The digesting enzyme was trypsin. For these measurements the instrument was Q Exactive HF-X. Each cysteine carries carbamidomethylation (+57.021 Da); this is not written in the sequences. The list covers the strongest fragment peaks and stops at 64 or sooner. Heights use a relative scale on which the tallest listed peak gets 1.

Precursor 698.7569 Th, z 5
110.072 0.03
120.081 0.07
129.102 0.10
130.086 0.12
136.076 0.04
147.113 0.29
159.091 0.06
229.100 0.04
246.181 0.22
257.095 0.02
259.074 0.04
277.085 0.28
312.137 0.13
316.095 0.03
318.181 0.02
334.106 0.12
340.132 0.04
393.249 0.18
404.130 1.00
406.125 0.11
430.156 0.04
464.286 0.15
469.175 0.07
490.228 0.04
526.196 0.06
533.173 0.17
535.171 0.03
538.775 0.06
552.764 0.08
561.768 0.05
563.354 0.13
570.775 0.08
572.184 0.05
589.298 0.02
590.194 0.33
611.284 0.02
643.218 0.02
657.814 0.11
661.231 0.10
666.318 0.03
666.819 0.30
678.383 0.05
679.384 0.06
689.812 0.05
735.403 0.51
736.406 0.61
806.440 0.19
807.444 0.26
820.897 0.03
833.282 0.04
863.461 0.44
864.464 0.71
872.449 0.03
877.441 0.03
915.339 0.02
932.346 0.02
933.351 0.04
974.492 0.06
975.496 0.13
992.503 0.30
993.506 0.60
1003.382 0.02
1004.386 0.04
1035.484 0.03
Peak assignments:
147.113 → y1
1035.484 → b12
611.284 → b13++
129.102 → y1-H2O
130.086 → y1-NH3
110.072 → Imm-H
120.081 → Imm-F
136.076 → Imm-Y
159.091 → Imm-W
Best hit: APATEAGHSAAAWLLTAQGSGTHSPLYHFLLEGK
P(correct): 0.60
Observed mass: 3488.748 Da